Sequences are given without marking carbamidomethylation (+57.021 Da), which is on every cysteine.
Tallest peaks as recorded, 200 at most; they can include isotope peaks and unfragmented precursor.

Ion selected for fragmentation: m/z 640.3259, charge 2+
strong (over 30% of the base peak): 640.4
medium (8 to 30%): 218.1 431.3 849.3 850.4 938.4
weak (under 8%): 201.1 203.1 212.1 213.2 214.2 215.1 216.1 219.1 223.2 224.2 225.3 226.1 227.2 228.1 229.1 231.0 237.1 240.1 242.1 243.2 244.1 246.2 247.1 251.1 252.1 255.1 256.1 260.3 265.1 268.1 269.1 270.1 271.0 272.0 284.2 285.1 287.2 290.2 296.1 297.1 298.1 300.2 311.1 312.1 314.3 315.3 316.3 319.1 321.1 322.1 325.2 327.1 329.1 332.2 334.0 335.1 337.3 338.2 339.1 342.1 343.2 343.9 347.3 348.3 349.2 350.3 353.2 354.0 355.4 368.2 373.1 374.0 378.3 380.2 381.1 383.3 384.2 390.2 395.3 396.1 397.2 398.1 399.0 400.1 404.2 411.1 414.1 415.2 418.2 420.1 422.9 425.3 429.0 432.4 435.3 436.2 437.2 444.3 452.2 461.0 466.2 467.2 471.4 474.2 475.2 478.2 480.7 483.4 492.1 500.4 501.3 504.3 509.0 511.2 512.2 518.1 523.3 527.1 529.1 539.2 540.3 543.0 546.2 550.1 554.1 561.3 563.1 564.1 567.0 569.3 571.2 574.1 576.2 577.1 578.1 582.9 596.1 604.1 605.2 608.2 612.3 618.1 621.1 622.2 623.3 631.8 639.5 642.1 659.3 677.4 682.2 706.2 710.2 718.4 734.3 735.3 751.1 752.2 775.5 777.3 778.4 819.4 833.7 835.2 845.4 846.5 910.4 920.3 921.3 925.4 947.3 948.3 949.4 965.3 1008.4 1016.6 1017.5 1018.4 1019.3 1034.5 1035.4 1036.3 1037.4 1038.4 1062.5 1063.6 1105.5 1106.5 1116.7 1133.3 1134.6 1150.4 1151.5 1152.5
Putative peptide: DRYWIDVNAK (confidence 99%)
Modifications: none
Monoisotopic mass: 1278.6357 Da
Error: +1.2 ppm
Intensity explained: 29%
Protein: Polyketide synthase PksL (pksL, Q05470)
Location: 2531-2540
Order not fixed by the main ion series: none
Ions assigned: 218.1: y2+, 255.1: b2-NH3+, 272.0: b2+, 315.3: y3-NH3+, 332.2: y3+, 418.2: b3-NH3+, 431.3: y4+, 432.4: y4+ iso1, 435.3: b3+, 436.2: b3+ iso1, 546.2: y5+, 582.9: y9++, 621.1: b4+, 734.3: b5+, 735.3: b5+ iso1, 845.4: y7+, 846.5: y7+ iso1, 849.3: b6+, 850.4: b6+ iso1, 948.3: b7+, 949.4: b7+ iso1, 1062.5: b8+, 1063.6: b8+ iso1, 1105.5: a9+, 1133.3: b9+

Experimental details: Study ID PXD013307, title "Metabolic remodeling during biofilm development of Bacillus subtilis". Biological source: Bacillus subtilis subsp. subtilis NCIB 3610 = ATCC 6051 = DSM 10. Sample conditions: strain: NCIB 3610; material: pellicle biofilm cells; time: 32 h. Peptides were generated by digestion with trypsin. The fragments were produced by HCD. Fragment tolerance: 0.5 m/z.